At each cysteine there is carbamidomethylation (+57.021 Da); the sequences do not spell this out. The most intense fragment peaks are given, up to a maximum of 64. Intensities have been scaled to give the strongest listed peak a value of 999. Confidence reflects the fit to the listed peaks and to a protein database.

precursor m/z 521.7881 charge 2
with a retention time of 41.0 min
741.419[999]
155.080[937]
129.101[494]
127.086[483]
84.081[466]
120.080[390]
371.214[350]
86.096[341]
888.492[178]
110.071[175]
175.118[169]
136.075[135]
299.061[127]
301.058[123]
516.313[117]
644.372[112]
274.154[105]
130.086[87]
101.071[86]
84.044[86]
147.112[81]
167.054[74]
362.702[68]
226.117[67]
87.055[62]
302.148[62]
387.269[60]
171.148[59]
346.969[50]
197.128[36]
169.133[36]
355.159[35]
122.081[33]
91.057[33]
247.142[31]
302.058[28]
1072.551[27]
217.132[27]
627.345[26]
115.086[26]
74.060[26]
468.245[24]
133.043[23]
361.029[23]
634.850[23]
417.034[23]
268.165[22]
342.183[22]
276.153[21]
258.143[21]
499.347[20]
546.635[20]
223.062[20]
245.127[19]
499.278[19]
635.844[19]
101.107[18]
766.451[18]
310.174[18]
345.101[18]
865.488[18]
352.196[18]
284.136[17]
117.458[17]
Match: GPFPQELVR
Confidence in the match: 0.85
Next best: other, 0.15
Formula: C48H75N13O13
Theoretical neutral mass: 1041.5607 Da
Precursor error: +0.9 ppm
Explained intensity: 65%
Neutral mass: 1041.562 Da
Stretches of unproven order: G1-P2, L7-V8
Annotation: 84.04: immonium E-H2O, 86.10: immonium L/I, 101.07: immonium Q, 120.08: immonium F, 127.09: a2, 155.08: b2, 175.12: y1, 217.13: PF-CO internal, 226.12: PQ internal, 245.13: PF internal, 274.15: a3, 284.14: b3-H2O, 302.15: b3, 355.16: PQE internal, 362.70: y6-NH3^2, 371.21: y6^2, 387.27: y3, 468.25: PQEL internal, 516.31: y4, 627.35: y5-NH3, 644.37: y5, 741.42: y6, 888.49: y7

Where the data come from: The sample was prepared from Homo sapiens. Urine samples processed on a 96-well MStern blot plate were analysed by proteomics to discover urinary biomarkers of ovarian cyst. Sample conditions: material: urine; method: MStern blot, Q Exactive, 75 min gradient, DDA. Proteolysis: trypsin. For these spectra the fragmentation method was HCD.